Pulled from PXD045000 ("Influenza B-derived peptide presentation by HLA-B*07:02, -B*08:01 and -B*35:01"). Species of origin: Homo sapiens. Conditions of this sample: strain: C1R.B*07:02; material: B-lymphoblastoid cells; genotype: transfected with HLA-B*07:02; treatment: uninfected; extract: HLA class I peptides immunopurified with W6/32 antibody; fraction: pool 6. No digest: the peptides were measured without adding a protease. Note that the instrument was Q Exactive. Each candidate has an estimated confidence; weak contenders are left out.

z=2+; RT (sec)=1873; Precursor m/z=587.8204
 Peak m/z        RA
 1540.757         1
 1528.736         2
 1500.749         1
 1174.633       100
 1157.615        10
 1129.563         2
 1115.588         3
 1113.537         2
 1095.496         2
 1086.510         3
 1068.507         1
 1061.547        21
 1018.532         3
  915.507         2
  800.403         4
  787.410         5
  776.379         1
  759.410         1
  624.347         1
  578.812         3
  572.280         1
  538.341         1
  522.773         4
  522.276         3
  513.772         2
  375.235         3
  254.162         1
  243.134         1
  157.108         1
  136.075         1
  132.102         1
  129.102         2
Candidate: RPFGNVESRL [strong, 90%]
Modifications: none; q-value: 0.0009; From protein: Polypeptide N-acetylgalactosaminyltransferase 14 (GALNT14, Q96FL9); Protein positions: 380-389; Species: Homo sapiens; Measured neutral mass: 1173.626 Da; Order taken from the database: F3-E7, S8-R9
Annotated peaks:
  132.102 y1
  375.235 y3
  1018.532 y9
  254.162 b2
  800.403 b7
  522.276 b9++
  578.812 p-H2O++
  1174.633 p